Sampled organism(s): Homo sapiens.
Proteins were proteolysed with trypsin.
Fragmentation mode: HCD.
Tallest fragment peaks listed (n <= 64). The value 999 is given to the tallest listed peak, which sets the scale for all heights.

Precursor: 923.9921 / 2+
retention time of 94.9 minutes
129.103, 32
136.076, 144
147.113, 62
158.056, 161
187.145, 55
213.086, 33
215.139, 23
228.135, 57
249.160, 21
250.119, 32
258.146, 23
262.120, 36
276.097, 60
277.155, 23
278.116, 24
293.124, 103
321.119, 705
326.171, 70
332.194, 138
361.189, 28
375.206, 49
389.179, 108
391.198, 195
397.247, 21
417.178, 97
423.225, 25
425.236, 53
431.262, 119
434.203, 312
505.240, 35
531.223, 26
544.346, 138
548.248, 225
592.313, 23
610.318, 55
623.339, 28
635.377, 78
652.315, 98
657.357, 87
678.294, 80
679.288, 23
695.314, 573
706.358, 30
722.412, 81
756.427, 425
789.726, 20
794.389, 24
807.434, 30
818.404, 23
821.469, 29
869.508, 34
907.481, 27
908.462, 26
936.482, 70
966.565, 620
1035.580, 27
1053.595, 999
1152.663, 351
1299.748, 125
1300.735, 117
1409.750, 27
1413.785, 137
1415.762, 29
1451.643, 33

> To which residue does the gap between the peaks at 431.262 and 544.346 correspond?
The residue matching the gap of 113.084 is leucine or isoleucine (L/I), residue mass 113.084.

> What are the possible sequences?
(carb)-NYLNFVSPLPDIVGQK 0.99

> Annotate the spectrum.
y1 147.113
y3 332.194
y4 431.262
y5 544.346
y7 756.427
y8 869.508
y9 966.565
y10 1053.595
y11 1152.663
y13 1413.785
b1 158.056
b2 321.119
b3 434.203
b4 548.248
b5 695.314
b6 794.389
y1-H2O 129.103
y2-NH3 258.146
y10-H2O 1035.580
b3-NH3 417.178
b4-NH3 531.223
b5-NH3 678.294
a2 293.124
int PD 213.086
int LN 228.135
int YL-CO 249.160
int NF 262.120
int YL 277.155
int LPD 326.171
int NFV 361.189
int LNF 375.206
int YLN 391.198
int VSPL 397.247
int PLPD 423.225
int PDIVGQ 610.318
int PLPDIV 635.377
Imm-Y 136.076